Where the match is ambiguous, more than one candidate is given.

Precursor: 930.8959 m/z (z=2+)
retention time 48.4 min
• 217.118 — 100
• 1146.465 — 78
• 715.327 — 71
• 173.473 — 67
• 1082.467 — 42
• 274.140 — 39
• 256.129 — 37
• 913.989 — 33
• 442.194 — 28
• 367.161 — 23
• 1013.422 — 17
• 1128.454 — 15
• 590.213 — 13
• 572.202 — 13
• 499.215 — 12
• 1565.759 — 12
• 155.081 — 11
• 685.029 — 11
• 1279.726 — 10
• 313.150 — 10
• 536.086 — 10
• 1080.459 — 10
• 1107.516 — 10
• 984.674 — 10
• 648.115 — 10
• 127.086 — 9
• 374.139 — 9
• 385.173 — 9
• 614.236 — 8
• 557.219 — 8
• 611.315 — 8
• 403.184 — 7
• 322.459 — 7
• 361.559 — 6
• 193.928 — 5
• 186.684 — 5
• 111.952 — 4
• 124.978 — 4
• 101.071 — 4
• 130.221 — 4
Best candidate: M[Oxidation]PESEGPSSLDPSQEGPT (confidence 0.90)
Modifications: oxidation on M1; Formula: C75H117N19O34S; Monoisotopic mass: 1859.7731 Da; Precursor error: +2.2 ppm; Intensity explained: 66%; Backbone bonds with an ion: 6 of 17; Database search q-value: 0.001; Source protein: Sequestosome-1 (SQSTM1, Q13501); Position in protein: 358-375; Protein's organism: Homo sapiens
Assigned peaks: 217.118 [y2], 1146.465 [b11], 715.327 [y7], 1082.467 [b11-CH4SO], 274.140 [y3], 256.129 [y3-H2O], 442.194 [internal-PSQE], 1013.422 [b10-H2O], 1128.454 [b11-H2O], 590.213 [b5], 572.202 [b5-H2O], 499.215 [internal-PSQEG], 155.081 [internal-GP], 313.150 [internal-PSQ], 127.086 [internal-GP-CO], 374.139 [b3], 385.173 [y4-H2O], 403.184 [y4], 101.071 [imm(Q)]

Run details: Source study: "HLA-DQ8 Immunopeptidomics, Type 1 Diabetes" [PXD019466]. Species: Homo sapiens. Sample details: material: B lymphoblastoid cells (EBV-transformed), HLA-DQ8 immunopurified peptides; extract: anti-HLA-DQ immunoaffinity, acid elution. No protease was used to prepare these peptides. MS used: Orbitrap Fusion.